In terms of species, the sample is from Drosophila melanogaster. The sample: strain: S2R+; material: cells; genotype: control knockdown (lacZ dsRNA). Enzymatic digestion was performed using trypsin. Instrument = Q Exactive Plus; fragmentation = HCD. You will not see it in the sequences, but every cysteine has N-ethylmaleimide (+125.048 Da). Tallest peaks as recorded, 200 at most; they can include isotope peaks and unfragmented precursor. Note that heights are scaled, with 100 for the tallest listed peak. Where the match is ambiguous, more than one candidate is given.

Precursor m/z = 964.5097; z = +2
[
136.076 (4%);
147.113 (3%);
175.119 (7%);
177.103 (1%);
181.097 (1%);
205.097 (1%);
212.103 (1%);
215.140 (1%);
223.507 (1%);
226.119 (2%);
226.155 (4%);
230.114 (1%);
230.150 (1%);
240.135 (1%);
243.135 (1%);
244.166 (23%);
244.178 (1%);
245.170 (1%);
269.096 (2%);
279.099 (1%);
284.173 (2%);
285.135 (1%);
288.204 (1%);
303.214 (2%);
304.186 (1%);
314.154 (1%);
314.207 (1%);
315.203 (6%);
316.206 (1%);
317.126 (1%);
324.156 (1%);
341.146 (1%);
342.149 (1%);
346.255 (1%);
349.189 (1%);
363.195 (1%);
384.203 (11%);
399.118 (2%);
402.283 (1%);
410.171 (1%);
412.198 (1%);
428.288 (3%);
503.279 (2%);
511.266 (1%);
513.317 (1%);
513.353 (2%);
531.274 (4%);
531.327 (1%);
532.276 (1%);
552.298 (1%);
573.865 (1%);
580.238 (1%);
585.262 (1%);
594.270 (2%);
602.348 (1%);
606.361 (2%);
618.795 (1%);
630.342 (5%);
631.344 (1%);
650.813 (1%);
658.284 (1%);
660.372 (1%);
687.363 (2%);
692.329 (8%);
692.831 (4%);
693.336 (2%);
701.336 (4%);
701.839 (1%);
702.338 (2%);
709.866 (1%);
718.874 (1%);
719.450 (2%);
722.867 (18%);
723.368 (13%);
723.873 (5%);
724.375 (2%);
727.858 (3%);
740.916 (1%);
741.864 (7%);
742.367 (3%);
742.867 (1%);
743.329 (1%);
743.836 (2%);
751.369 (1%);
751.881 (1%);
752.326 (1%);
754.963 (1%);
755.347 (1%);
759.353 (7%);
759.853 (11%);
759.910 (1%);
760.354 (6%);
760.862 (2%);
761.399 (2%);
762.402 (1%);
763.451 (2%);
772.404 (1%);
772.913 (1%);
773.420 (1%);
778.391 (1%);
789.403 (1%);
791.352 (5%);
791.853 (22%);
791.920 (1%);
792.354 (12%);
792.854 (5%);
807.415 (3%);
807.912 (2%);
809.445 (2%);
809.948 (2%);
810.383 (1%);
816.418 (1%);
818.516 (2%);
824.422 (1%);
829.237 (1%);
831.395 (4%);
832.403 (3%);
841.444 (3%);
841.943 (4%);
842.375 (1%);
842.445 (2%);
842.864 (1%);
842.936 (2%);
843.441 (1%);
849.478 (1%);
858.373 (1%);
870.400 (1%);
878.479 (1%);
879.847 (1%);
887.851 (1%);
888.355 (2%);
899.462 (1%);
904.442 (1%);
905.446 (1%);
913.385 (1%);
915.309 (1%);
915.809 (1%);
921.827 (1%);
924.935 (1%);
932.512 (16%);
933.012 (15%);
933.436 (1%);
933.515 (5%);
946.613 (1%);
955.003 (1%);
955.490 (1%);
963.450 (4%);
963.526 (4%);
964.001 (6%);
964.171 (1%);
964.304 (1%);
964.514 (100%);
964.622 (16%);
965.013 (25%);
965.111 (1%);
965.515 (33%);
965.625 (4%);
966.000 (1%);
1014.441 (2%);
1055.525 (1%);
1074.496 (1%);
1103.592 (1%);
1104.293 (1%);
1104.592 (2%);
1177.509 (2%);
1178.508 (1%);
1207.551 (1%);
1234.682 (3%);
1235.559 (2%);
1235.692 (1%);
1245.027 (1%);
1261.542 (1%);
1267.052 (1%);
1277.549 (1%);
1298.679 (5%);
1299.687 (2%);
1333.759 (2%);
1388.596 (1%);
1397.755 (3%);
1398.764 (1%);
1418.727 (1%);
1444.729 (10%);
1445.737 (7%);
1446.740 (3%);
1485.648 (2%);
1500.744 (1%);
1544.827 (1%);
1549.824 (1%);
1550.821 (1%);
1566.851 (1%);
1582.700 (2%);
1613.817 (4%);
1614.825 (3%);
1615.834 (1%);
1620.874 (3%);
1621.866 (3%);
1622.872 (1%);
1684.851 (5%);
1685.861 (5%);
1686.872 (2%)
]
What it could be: {"FVHFVGHM[Oxidation]ESITVLAPK": 0.99}
PTMs: oxidation on M8; Precursor mass error: +1.2 ppm; Backbone bonds with an ion: 13 of 16; Protein: Adipocyte plasma membrane-associated protein Hemomucin (Hmu, Q9VB46); Position in protein: 340-356; Protein's organism: Drosophila melanogaster; Neutral mass: 1927.005 Da; Order not fixed by the main ion series: F1-V2, M8-S10
Interpreted peaks: prec 2+ (964.514) | prec 2+ 2nd isotope (965.515) | prec 2+ isotope (965.013) | y_2 (244.166) | prec-CH4SO 2+ (932.512) | prec-CH4SO 2+ isotope (933.012) | b_3 (384.203) | b_12-H2O 2+ (692.329) | b_13-H2O 2+ (741.864) | y_3 (315.203) | prec-CH4SO 2+ 2nd isotope (933.515) | b_5 (630.342) | y_12 (1298.679) | b_15 (1684.851) | b_15 isotope (1685.861) | b_12 2+ (701.336) | b_4 (531.274) | b_12-H2O 2+ isotope (692.831) | y_15 2+ isotope (841.943) | b_14 (1613.817) | y_2-H2O (226.155) | y_15 2+ (841.444) | b_13-H2O 2+ isotope (742.367) | y_1 (147.113) | b_14 isotope (1614.825) | y_12-CH4SO (1234.682) | y_4 (428.288) | y_13 (1397.755) | b_14 2+ (807.415) | a_4 (503.279) | y_15-CH4SO 2+ (809.445) | y_10 (1104.592) | b_14 2+ isotope (807.912) | b_6 (687.363) | y_15 2+ 2nd isotope (842.445) | y_12 isotope (1299.687) | b_15 2nd isotope (1686.872) | b_12 2+ 2nd isotope (702.338) | b_10 2+ (594.270) | y_13-CH4SO (1333.759) | y_15-CH4SO 2+ isotope (809.948) | b_12-H2O 2+ 2nd isotope (693.336) | b_11 2+ (650.813) | b_14 2nd isotope (1615.834) | b_14-CH4SO (1549.824) | y_12-CH4SO isotope (1235.692) | b_13 (1500.744) | y_2 isotope (245.170) | b_5 isotope (631.344) | b_13-H2O 2+ 2nd isotope (742.867) | y_14 2+ (772.913) | y_14 (1544.827) | y_13 isotope (1398.764) | b_12 2+ isotope (701.839) | b_7 (824.422) | b_14-CH4SO isotope (1550.821) | y_14 2+ isotope (773.420) | a_5 (602.348) | y_14-CH4SO 2+ (740.916) | y_3 isotope (316.206) | b_10-H2O 2+ (585.262) | b_4 isotope (532.276) | internal ITV (314.207)